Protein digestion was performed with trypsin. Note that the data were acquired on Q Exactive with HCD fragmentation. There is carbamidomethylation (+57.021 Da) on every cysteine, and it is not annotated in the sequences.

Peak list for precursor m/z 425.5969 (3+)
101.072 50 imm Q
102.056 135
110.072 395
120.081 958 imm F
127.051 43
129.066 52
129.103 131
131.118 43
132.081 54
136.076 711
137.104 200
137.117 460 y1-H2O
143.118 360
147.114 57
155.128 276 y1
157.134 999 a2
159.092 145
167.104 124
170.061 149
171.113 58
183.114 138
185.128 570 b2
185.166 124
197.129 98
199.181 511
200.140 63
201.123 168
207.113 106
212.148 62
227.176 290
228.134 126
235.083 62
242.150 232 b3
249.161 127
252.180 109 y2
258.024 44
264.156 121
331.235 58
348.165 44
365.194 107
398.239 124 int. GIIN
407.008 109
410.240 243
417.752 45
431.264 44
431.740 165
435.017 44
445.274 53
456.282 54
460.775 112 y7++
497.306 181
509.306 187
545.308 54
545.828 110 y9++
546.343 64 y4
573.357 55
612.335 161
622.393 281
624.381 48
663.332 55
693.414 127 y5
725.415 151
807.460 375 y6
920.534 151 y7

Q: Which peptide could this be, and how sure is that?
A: LAGIINFQR[Label:13C(6)15N(4)]PK[Label:13C(6)15N(2)] 99%

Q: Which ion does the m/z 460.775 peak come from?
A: The ion observed at m/z 460.775 is y7++. It represents the last 7 residues (INFQRPK), charge 2+.